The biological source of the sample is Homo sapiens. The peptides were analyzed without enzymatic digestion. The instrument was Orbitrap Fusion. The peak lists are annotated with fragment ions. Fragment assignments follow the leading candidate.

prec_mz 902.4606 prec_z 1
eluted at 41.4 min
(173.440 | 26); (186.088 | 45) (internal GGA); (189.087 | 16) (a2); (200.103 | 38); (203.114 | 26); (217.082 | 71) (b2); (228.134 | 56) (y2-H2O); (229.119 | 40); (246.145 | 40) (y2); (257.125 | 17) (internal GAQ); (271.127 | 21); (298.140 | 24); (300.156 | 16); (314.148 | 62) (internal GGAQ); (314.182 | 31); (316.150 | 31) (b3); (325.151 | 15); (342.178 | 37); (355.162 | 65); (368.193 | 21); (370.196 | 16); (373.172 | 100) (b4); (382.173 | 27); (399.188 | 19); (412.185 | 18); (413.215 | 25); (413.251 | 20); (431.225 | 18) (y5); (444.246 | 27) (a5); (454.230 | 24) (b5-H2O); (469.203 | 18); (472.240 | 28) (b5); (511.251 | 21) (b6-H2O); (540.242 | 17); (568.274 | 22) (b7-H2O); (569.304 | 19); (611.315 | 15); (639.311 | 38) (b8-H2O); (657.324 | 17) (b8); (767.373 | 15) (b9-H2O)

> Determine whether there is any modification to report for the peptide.
No, none to report.

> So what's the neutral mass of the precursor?
901.453 Da, found by subtracting 1.00728 from the m/z and multiplying the difference by 1.

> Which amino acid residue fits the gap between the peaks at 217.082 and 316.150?
It works out to 99.068, which fits valine (V) (residue mass 99.068).

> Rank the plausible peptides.
SEVGVGGAQV
Estimated confidence: near certain